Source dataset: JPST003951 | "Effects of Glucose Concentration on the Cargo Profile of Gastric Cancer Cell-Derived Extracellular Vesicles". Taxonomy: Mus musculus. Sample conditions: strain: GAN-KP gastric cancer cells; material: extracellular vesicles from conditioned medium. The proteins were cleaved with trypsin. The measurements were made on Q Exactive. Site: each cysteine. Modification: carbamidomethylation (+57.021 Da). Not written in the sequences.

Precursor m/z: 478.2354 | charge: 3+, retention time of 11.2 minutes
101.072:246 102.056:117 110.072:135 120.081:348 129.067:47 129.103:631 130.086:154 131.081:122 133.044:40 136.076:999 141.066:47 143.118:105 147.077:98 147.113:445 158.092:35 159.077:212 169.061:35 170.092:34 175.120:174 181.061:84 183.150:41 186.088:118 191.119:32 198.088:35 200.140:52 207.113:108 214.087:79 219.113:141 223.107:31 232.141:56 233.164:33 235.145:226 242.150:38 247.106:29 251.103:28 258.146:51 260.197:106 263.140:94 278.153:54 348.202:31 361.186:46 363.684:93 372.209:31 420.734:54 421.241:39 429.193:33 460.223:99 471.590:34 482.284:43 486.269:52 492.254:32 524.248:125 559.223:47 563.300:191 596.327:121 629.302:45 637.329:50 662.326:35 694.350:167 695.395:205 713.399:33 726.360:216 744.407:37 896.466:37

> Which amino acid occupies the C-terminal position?
Lysine, K.

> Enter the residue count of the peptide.
13 residues long.

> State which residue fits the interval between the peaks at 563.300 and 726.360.
Observed 163.060, residue mass 163.063, matched to tyrosine (Y).

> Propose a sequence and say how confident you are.
TGQYSGIYGCAKK, confident

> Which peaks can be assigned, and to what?
101.07 = Imm-Q, 129.10 = y1-H2O, 130.09 = y1-NH3, 131.08 = a2, 133.04 = Imm-C(cam), 136.08 = Imm-Y, 141.07 = b2-H2O, 147.11 = y1, 159.08 = b2, 258.15 = internal SGI, 363.68 = y6(2+), 492.25 = y9(2+), 563.30 = y5, 629.30 = y11-NH3(2+), 726.36 = y6, 896.47 = y8

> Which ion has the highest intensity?
The peak at m/z 136.076 belongs to Imm-Y, i.e. the immonium ion of tyrosine.

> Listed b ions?
b2.